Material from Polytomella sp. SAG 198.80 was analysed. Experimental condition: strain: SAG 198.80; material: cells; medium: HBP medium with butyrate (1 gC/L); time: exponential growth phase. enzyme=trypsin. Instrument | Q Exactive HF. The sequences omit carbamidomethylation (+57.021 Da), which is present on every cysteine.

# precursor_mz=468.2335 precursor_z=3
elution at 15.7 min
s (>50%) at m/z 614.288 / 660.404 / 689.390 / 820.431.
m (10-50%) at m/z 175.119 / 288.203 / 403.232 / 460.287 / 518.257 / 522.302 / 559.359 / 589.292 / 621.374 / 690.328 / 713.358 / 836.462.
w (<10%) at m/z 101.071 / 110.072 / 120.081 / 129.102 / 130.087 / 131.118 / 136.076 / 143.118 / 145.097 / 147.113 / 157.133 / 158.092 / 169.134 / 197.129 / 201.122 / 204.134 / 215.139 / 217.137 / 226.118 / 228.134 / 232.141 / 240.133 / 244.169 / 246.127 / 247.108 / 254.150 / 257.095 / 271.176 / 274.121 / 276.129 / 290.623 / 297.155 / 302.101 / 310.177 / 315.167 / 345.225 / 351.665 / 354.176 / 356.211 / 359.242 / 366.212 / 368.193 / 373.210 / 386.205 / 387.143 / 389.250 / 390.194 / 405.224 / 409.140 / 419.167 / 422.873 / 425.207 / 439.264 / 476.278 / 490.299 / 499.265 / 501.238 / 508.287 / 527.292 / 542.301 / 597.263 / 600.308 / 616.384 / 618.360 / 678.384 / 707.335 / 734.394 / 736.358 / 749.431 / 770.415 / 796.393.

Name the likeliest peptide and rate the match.
* NLRDDVTADDLR - 0.99

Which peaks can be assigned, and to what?
158.09 y_1-NH3, 175.12 y_1, 228.13 b_2, 271.18 y_2-NH3, 288.20 y_2, 302.10 int. ADD, 386.21 y_3-NH3, 403.23 y_3, 499.27 b_4, 518.26 y_4, 589.29 y_5, 597.26 b_5-NH3, 614.29 b_5, 713.36 b_6, 796.39 b_7-H2O
Probable second peptide in the scan: LCTVATLR/2 at m/z 467.26, with 274.12 b_2, 389.25 y_3, 460.29 y_4, 559.36 y_5, 660.40 y_6, 820.43 y_7